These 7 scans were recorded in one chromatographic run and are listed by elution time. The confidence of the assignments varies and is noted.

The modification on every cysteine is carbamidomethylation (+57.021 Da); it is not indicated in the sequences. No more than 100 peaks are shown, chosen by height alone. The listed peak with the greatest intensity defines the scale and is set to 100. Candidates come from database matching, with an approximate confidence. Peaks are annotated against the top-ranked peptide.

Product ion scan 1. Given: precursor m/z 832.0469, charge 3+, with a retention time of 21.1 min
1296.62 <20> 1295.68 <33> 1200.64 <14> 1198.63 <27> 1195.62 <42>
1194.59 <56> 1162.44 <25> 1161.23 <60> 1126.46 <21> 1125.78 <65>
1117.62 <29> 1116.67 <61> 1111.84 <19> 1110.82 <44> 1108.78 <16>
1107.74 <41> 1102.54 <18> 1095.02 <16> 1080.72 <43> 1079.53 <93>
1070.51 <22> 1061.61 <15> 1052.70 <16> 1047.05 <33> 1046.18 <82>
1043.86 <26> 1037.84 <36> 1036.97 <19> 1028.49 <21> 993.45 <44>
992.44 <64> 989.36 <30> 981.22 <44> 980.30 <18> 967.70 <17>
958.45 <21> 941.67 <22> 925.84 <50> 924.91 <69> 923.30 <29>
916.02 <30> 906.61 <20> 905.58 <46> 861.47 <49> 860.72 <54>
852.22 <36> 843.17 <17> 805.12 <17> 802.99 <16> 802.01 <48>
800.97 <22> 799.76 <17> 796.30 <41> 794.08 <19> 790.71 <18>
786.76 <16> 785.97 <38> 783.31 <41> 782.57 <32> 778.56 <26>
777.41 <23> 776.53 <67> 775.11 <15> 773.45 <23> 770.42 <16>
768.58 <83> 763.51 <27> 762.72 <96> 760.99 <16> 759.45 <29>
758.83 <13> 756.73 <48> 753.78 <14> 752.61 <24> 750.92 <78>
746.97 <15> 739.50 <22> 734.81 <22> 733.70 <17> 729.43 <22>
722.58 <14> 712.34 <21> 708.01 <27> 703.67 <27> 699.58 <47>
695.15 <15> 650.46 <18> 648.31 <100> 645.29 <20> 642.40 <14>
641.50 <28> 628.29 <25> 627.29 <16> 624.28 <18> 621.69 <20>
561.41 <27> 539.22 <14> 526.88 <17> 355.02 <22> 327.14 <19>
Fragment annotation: nothing assigned
Candidate sequences: unknown

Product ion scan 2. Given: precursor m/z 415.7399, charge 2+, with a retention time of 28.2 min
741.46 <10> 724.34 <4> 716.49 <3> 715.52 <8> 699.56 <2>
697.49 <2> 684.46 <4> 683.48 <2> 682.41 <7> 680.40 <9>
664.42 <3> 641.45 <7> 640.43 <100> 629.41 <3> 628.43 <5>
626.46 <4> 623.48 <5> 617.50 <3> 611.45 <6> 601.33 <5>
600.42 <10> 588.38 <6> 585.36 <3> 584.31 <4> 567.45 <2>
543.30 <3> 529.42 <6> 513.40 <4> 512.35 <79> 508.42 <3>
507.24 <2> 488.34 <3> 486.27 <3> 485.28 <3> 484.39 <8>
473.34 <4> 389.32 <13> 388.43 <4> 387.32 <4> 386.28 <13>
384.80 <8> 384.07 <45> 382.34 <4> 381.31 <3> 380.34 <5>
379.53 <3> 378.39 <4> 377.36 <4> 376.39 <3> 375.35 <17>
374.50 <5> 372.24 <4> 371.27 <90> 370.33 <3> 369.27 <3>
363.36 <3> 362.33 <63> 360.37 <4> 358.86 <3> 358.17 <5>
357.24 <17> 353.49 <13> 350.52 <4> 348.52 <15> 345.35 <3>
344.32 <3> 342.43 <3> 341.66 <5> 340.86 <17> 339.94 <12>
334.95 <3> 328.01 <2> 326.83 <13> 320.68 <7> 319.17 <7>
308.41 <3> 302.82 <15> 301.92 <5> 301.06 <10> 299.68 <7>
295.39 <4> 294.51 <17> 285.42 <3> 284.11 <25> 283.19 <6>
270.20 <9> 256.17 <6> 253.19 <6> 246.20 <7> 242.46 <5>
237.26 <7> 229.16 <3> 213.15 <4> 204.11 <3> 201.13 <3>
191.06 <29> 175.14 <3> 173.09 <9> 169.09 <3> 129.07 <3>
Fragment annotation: nothing assigned
Candidate sequences: no reliable match

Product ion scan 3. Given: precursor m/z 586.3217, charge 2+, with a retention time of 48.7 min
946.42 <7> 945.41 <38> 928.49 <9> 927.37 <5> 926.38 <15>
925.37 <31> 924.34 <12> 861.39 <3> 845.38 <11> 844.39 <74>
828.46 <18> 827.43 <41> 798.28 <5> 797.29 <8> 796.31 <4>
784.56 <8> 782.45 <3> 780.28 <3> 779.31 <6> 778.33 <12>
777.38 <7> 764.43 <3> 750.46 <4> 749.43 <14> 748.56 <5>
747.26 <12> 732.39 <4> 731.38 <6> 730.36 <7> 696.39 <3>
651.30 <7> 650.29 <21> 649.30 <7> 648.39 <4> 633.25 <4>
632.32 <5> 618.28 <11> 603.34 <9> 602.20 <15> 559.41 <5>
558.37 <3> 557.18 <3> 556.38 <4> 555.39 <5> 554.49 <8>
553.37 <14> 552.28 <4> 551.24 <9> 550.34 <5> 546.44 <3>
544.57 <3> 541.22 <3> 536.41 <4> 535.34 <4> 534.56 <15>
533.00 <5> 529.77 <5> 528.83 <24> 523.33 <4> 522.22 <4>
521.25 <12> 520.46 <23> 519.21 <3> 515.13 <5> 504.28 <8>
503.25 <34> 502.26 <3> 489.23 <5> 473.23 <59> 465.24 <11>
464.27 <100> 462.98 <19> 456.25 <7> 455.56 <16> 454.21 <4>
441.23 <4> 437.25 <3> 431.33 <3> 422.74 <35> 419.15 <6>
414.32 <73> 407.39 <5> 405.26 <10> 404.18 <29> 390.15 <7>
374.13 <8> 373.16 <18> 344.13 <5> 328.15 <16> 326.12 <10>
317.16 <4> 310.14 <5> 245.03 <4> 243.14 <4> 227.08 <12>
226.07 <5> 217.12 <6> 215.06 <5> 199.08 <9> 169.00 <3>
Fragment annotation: nothing assigned
Candidate sequences: none found

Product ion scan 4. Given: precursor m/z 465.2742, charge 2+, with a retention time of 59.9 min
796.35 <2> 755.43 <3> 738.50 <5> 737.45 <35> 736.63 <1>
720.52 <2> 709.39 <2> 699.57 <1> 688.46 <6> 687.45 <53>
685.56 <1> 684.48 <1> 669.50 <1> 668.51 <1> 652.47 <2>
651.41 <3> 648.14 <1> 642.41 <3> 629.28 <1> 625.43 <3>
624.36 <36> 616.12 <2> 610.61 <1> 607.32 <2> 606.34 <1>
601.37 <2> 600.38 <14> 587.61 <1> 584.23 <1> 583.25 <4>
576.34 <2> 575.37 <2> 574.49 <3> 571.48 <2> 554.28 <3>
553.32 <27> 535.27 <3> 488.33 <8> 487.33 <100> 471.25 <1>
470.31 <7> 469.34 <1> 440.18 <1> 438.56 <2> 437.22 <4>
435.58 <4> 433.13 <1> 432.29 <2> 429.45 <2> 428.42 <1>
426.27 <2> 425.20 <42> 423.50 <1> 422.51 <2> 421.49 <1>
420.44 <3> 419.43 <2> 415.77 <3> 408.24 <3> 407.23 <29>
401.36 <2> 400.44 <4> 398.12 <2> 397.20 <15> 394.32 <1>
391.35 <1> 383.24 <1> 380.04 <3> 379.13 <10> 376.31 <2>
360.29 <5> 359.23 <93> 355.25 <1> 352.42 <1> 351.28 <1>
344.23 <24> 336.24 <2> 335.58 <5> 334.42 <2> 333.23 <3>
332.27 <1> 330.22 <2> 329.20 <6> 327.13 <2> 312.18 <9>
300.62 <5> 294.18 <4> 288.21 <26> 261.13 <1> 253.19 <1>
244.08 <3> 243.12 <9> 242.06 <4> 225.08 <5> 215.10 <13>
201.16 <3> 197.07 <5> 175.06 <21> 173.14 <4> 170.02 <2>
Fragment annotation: 175.06 -> y1, 215.10 -> a2, 225.08 -> b2-H2O, 243.12 -> b2, 288.21 -> y2, 312.18 -> b3-H2O, 344.23 -> y6++, 359.23 -> y3, 360.29 -> y3 isotope, 425.20 -> b4-H2O, 426.27 -> b4-H2O isotope, 470.31 -> y4-NH3, 471.25 -> y4-NH3 isotope, 487.33 -> y4, 488.33 -> y4 isotope, 553.32 -> b5-H2O, 600.38 -> y5, 601.37 -> y5 isotope, 624.36 -> b6-H2O, 642.41 -> b6, 687.45 -> y6, 688.46 -> y6 isotope, 737.45 -> b7-H2O, 755.43 -> b7
Candidate sequences:
1) EISLQAIR	high
Calculated mass: 928.5342 Da
Share of listed intensity explained: 71%
Stretches of unproven order: E1-I2

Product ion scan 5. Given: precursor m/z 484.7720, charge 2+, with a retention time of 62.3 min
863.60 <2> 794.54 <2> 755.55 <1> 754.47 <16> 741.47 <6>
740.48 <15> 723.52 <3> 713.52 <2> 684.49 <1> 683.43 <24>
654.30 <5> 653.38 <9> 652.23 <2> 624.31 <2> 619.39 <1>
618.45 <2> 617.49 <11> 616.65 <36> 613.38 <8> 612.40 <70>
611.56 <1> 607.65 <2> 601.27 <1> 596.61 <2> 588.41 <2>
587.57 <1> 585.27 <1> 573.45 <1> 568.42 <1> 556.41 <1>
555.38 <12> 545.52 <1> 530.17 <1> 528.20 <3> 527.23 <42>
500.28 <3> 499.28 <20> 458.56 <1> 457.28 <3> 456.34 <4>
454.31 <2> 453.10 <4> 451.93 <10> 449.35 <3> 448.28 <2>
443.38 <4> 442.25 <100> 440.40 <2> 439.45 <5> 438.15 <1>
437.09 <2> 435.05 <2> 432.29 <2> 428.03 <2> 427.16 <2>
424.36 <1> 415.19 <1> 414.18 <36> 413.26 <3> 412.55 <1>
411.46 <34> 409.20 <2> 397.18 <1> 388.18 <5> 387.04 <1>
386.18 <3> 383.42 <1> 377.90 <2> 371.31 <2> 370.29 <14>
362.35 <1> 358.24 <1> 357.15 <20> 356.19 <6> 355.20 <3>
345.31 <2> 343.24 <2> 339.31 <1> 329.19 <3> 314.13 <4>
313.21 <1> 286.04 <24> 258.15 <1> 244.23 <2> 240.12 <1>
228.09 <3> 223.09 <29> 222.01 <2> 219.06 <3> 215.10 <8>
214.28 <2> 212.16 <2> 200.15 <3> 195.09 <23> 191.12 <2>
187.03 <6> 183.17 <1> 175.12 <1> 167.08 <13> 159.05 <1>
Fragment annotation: nothing assigned
Candidate sequences: no confident match

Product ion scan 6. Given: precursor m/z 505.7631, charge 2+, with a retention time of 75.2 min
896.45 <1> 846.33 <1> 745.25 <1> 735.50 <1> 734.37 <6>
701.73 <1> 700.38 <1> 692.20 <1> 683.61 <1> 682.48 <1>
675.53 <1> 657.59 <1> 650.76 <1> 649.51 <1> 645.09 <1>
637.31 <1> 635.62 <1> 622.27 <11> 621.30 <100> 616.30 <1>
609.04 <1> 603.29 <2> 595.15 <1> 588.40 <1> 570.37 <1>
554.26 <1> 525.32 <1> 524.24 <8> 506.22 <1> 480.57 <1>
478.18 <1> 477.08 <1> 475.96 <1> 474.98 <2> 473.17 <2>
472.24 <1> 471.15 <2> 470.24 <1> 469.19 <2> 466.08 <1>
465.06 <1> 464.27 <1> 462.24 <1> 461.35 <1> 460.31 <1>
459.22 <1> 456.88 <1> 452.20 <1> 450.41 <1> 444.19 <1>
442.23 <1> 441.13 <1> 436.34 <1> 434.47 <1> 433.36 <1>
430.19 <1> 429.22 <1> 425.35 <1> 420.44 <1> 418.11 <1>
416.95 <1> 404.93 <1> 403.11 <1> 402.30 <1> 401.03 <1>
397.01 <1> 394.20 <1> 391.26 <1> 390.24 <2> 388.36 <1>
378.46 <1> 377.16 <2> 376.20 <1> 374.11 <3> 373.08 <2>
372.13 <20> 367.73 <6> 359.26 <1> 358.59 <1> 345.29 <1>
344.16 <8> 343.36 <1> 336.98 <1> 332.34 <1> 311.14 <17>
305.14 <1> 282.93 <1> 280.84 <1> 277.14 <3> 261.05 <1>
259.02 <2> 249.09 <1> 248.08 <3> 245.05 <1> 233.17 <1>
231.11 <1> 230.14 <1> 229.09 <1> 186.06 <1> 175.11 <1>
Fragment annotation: 248.08 -> y2, 277.14 -> b2, 311.14 -> y5++, 367.73 -> y6++, 372.13 -> b3-H2O, 373.08 -> b3-H2O isotope, 469.19 -> b4-H2O, 524.24 -> y4, 525.32 -> y4 isotope, 603.29 -> y5-H2O, 621.30 -> y5, 622.27 -> y5 isotope, 734.37 -> y6, 735.50 -> y6 isotope
Candidate sequences:
1) EFLPFETK	fairly high
Calculated mass: 1009.5120 Da
Share of listed intensity explained: 71%
Stretches of unproven order: E1-F2, F5-E6, T7-K8

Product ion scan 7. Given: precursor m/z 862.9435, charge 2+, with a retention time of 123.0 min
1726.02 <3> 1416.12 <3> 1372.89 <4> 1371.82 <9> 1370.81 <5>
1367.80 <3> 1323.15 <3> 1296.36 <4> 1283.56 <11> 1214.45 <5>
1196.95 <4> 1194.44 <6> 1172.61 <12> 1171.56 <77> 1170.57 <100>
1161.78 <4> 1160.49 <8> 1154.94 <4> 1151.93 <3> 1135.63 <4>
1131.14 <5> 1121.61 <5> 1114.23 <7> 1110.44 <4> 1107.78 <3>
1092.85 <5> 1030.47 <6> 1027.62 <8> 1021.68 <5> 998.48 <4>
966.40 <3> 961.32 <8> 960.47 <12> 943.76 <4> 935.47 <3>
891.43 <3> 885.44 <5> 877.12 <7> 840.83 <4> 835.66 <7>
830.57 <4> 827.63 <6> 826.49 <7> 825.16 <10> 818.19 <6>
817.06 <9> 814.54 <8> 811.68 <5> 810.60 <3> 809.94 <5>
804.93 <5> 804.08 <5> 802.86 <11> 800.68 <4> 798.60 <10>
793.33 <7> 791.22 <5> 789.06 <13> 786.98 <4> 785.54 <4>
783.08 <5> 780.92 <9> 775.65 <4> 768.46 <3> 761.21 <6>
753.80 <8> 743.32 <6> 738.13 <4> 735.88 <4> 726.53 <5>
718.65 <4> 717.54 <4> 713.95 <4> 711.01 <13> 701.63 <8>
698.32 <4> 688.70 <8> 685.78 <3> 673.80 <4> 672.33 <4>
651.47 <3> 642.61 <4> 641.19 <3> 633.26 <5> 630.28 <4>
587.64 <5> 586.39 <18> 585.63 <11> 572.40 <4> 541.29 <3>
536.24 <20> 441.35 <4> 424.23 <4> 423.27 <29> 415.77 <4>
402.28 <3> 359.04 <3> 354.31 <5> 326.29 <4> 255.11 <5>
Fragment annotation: nothing assigned
Candidate sequences: unassigned

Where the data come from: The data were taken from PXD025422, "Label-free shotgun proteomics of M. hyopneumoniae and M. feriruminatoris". Species listed for the study: Mesomycoplasma hyopneumoniae 232 and Mycoplasma feriruminatoris. Sample conditions: strain: 232; material: cells; medium: Hayflick medium without glucose with 0.5% sodium pyruvate; time: 48 h growth. The proteins were cleaved with trypsin. MS2 spectra: CID, acquired on LTQ Orbitrap Velos. MS2 resolution: low (0.5 m/z tolerance).